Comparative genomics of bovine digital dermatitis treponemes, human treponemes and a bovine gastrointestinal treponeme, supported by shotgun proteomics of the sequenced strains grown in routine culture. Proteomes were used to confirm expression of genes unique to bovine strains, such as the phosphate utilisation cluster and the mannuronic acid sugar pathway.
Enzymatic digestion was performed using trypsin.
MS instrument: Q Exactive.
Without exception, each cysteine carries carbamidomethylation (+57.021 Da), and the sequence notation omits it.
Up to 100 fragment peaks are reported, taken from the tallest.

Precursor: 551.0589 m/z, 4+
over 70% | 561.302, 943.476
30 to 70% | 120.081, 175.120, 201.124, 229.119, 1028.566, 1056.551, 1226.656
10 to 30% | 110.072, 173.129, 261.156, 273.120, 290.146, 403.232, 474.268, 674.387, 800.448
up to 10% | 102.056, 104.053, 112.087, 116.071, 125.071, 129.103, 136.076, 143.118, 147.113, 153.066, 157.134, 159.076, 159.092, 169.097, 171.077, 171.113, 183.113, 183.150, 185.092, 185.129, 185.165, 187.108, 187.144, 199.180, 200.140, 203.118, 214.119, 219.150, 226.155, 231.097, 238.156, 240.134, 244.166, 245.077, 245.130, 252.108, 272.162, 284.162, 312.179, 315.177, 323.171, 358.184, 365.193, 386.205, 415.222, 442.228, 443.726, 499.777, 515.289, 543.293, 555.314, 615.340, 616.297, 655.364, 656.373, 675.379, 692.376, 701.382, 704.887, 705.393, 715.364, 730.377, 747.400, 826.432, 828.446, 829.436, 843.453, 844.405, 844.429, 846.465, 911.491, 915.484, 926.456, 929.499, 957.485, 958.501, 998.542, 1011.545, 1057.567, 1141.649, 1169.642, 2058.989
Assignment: VEVNIHHNIIGLSTLSAIDR
Conf.: confident
Modified residues: none
Chemical formula: C96H161N29O30
Monoisotopic mass: 2200.1964 Da
Backbone bonds with an ion: 16 of 19
Precursor neutral mass: 2200.206 Da
Annotated peaks: 175.120 -> y1 | 290.146 -> y2 | 403.232 -> y3 | 474.268 -> y4 | 561.302 -> y5 | 674.387 -> y6 | 701.382 -> y19^3 | 229.119 -> b2 | 442.228 -> b4 | 555.314 -> b5 | 692.376 -> b6 | 829.436 -> b7 | 415.222 -> b7^2 | 943.476 -> b8 | 1056.551 -> b9 | 1169.642 -> b10 | 1226.656 -> b11 | 273.120 -> y2-17 | 386.205 -> y3-17 | 543.293 -> y5-18 | 656.373 -> y6-18 | 926.456 -> b8-17 | 704.887 -> b13-18^2 | 705.393 -> b13-17^2 | 201.124 -> a2 | 915.484 -> a8 | 1028.566 -> a9 | 1141.649 -> a10 | 143.118 -> internal IG-28 | 157.134 -> internal AI-28 | 159.076 -> internal SA | 171.113 -> internal IG | 185.129 -> internal AI | 214.119 -> internal VN | 252.108 -> internal HN | 272.162 -> internal LSA | 365.193 -> internal NIH | 102.056 -> imm(E) | 110.072 -> imm(H) | 112.087 -> imm(R-17)